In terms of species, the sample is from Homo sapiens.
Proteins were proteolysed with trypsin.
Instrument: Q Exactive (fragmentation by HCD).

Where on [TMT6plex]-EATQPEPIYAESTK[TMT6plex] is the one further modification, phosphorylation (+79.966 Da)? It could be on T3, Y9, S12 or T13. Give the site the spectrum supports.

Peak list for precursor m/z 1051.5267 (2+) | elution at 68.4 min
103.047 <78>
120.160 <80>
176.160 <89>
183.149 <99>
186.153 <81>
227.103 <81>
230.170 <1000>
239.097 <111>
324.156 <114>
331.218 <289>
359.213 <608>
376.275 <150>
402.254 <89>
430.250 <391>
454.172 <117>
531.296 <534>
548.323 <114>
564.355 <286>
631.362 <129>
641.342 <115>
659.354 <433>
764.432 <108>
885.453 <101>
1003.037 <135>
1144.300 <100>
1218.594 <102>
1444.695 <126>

So it is Y9: [TMT6plex]-EATQPEPIY[Phospho]AESTK[TMT6plex]. The signal assigned to y_3 at 564.355 and y_5 at 764.432 is compatible with Y9 and not with S12. y_3 at 564.355 and y_5 at 764.432 can be explained by Y9 but not by T13. b_3 at 531.296, b_4 at 659.354 and b_6 at 885.453 can be matched with the modification on Y9, but not with it on T3.

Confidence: firm, 99%
Assignments: 376.28: y_1; 564.36: y_3; 764.43: y_5; 359.21: b_1; 430.25: b_2; 531.30: b_3; 659.35: b_4; 885.45: b_6; 641.34: b_4-H2O; 331.22: a_1; 402.25: a_2; 631.36: a_4; 227.10: PE internal; 324.16: PEP internal; 454.17: PIY[Phospho] internal; 230.17: whole tag